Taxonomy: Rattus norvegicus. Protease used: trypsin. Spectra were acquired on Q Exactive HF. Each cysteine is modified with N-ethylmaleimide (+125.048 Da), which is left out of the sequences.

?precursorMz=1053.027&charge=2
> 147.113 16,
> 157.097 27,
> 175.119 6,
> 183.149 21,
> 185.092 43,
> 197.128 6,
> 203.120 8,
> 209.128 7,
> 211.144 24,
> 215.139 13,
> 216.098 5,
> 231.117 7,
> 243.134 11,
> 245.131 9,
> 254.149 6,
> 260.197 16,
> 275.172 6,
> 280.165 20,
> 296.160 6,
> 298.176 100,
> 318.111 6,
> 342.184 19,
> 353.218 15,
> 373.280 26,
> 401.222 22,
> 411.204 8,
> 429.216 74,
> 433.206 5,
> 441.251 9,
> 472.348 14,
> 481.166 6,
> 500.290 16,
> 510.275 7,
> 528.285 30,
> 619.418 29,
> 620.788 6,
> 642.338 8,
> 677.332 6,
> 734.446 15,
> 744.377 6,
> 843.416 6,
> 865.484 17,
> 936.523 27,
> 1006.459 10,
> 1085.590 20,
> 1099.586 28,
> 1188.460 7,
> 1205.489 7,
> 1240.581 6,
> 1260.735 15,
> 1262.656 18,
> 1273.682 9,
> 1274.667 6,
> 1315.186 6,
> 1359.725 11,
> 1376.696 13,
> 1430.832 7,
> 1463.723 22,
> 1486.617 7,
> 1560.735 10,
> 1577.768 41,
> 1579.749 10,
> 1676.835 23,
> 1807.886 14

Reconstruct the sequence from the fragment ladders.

With a charge of 2+, the precursor at m/z 1053.027 amounts to 2104.039 Da as a neutral molecule.

Reading the y ions from the C-terminus, with water plus a proton (19.018) as the start:
y1 147.113: +128.095 = K
y2 260.197: +113.084 = L/I
y3 373.280: +113.083 = L/I
y4 472.348: +99.068 = V
y5 619.418: +147.070 = F
y6 734.446: +115.028 = D
y7 865.484: +131.038 = M
y8 936.523: +71.039 = A
y9 1099.586: +163.063 = Y
y10 1262.656: +163.070 = Y
y11 1376.696: +114.040 = N
y12 1463.723: +87.027 = S
y13 1577.768: +114.045 = N
y14 1676.835: +99.067 = V
y15 1807.886: +131.051 = M
Mass difference, last y ion to MH+: 297.16 = unidentified residues

The b ions, taken from the N-terminus, build up from a proton (1.007):
b2 185.092: +184.085 = a gap (could be P + S, in either order)
b3 298.176: +113.084 = L/I
b4 429.216: +131.040 = M
b5 528.285: +99.069 = V
b? 1006.459: +478.174 = unidentified residues

Combined: [gap 184.085]LMVNSNYYAMDFVLLK. These steps give only the mass of each gap. L stands for leucine or isoleucine, which have the same mass.

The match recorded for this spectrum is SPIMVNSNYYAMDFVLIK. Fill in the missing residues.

SP accounts for the 184.085 gap (calc. 184.085).
Its calculated mass is 2104.037 Da, and the precursor gives 2104.039.

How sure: secure
Marked peaks:
y1	147.113
y2	260.197
y3	373.280
y4	472.348
y5	619.418
y6	734.446
y7	865.484
y8	936.523
y9	1099.586
y10	1262.656
y11	1376.696
y12	1463.723
y13	1577.768
y14	1676.835
y15	1807.886
b2	185.092
b3	298.176
b4	429.216
b5	528.285
b9	1006.459
y13-17	1560.735
b3-18	280.165
b4-18	411.204
b5-18	510.275
a2	157.097
a4	401.222
a5	500.290
int. PI-28	183.149
int. MV-28	203.120
int. PI	211.144
int. MV	231.117
int. IM	245.131
int. AMD	318.111
int. PIM	342.184
int. PIMV	441.251